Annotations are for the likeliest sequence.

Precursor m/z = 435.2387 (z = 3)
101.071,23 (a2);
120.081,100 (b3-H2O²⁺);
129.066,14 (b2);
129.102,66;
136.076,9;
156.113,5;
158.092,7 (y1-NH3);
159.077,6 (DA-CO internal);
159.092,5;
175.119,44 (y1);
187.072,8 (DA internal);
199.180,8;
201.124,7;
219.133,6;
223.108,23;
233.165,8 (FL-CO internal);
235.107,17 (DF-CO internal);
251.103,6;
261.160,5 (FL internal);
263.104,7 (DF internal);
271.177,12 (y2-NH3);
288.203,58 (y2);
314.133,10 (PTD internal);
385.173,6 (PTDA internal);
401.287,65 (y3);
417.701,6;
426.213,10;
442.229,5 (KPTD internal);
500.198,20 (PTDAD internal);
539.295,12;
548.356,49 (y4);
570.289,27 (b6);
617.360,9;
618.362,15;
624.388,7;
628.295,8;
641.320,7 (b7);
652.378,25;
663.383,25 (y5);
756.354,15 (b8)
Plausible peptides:
1. GAKPTDADFLLR | very strong, 99%
PTMs: none
Chemical formula: C58H94N16O18
Intensity explained: 70%
Bond coverage: 7 of 11
Protein: Isoleucine--tRNA ligase (ileS, A1B835)
Precursor neutral mass: 1302.694 Da
Order not shown by the fragments: G1-A2, K3-D6

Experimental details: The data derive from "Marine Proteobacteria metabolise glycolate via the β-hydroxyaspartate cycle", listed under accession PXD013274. Taxonomy: Paracoccus denitrificans PD1222. Experimental condition: strain: PD1222; material: cells; time: mid-exponential phase; extract: SDS lysate, tryptic peptides (SP3). Digest: trypsin. Instrument for these spectra: Q Exactive.